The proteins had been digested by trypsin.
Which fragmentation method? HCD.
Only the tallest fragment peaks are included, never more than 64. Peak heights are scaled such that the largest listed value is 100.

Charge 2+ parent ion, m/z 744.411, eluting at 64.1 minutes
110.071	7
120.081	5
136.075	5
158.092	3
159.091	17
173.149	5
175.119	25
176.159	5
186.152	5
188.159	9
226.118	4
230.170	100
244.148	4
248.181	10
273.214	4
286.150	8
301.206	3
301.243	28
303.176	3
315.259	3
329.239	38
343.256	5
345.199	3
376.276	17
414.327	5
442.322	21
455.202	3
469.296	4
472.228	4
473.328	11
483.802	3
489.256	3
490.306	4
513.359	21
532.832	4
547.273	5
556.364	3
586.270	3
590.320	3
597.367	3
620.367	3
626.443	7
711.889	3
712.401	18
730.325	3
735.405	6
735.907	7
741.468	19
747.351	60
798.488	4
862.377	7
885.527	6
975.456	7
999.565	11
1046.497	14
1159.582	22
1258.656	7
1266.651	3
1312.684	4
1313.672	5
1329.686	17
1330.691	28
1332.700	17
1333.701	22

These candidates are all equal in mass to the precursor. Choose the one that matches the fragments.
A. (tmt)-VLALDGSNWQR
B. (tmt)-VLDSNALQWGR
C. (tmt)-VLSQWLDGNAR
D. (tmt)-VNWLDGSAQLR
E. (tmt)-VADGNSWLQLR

Candidate A, (tmt)-VLALDGSNWQR. Matched b and y ions: 16 for A, 5 for B, 5 for C, 3 for D and 3 for E.

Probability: 99%
Interpreted peaks: 230.17 = tag ion, 747.35 = y6, 329.24 = b1, 301.24 = a1, 175.12 = y1, 1159.58 = y10, 513.36 = b3, 442.32 = b2, 741.47 = b5, 159.09 = imm W, 1046.50 = y9, 999.57 = b8, 286.15 = y2-NH3, 626.44 = b4, 862.38 = y7, 975.46 = y8, 735.91 = p-H2O²⁺ isotope, 735.41 = p-H2O²⁺, 885.53 = b7, 414.33 = a2, 472.23 = y3-NH3, 798.49 = b6, 303.18 = y2, 730.33 = y6-NH3, 489.26 = y3, 586.27 = y4-NH3, 158.09 = y1-NH3